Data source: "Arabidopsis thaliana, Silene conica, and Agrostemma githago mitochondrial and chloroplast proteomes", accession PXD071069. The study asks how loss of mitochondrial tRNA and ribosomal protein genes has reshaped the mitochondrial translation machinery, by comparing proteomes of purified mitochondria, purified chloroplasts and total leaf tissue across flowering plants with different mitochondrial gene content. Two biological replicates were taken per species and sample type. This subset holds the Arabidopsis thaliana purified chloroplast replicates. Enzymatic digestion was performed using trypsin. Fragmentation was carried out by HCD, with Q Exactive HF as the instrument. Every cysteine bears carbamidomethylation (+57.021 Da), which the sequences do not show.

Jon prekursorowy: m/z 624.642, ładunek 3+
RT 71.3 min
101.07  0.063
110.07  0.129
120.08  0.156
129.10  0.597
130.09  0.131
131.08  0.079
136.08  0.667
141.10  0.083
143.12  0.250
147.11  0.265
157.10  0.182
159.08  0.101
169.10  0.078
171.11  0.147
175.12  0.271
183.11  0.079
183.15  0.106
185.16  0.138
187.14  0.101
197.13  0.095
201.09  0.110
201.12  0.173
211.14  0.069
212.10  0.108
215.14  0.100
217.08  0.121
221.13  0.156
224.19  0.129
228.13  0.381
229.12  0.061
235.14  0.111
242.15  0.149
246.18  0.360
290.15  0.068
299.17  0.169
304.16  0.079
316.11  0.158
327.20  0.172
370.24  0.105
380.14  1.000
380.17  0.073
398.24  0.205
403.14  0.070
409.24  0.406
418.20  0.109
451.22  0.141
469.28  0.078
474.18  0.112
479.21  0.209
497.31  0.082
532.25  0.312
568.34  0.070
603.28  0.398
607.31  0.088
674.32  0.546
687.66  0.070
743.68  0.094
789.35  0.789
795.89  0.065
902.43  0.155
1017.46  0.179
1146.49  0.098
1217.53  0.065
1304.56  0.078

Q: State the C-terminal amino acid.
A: The residue is arginine (R).

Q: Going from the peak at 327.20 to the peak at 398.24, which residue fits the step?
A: Observed 71.04, residue mass 71.04, matched to alanine (A).

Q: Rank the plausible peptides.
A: GVAVAVASAEDIDAANNER, probability 99%

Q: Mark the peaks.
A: 175.12 y1+; 304.16 y2+; 418.20 y3+; 532.25 y4+; 603.28 y5+; 674.32 y6+; 789.35 y7+; 902.43 y8+; 1017.46 y9+; 1146.49 y10+; 1217.53 y11+; 1304.56 y12+; 157.10 b2+; 228.13 b3+; 327.20 b4+; 398.24 b5+; 497.31 b6+; 568.34 b7+; 129.10 a2+; 370.24 a5+; 242.15 int AVA; 316.11 int AED; 403.14 int SAED